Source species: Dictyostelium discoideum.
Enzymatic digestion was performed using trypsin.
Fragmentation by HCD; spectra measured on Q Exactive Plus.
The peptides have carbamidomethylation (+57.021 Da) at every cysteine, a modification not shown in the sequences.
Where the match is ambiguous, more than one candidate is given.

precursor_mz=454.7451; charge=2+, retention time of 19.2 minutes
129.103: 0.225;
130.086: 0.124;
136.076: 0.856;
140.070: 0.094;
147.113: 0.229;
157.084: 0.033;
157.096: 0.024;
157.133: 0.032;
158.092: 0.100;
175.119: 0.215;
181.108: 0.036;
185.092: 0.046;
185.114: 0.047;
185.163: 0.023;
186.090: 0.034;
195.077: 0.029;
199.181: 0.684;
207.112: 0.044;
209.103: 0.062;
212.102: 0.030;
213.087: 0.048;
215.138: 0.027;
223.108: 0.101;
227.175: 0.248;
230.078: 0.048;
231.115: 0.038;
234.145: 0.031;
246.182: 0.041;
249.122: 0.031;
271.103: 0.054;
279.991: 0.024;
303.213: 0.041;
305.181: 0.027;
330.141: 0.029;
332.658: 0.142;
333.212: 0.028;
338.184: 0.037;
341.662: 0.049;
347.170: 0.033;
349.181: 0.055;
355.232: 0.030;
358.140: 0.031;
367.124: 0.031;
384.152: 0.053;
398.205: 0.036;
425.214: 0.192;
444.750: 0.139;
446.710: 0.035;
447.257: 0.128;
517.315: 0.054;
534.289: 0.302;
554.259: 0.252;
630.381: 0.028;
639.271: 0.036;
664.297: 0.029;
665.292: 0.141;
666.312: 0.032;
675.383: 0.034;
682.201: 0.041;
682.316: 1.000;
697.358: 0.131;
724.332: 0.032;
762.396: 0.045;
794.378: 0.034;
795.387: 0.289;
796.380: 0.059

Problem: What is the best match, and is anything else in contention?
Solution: {"IIQESYR": "99%"}

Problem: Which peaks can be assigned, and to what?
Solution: 682.316 y5 | 136.076 imm(Y) | 199.181 a2 | 554.259 y4 | 227.175 b2 | 175.119 y1 | 425.214 y3 | 332.658 y5-H2O++ | 665.292 y5-NH3 | 158.092 y1-NH3 | 341.662 y5++ | 338.184 y2 | 398.205 y6++ | 355.232 b3 | 664.297 y5-H2O

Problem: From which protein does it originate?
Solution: Uncharacterized protein (DDB_G0280801, Q54UV0), residues 1177 to 1183.

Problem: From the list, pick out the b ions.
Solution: b2 and b3.

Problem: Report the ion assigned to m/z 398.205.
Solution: m/z 398.205 = y6++; the last 6 residues (IQESYR), charge 2+.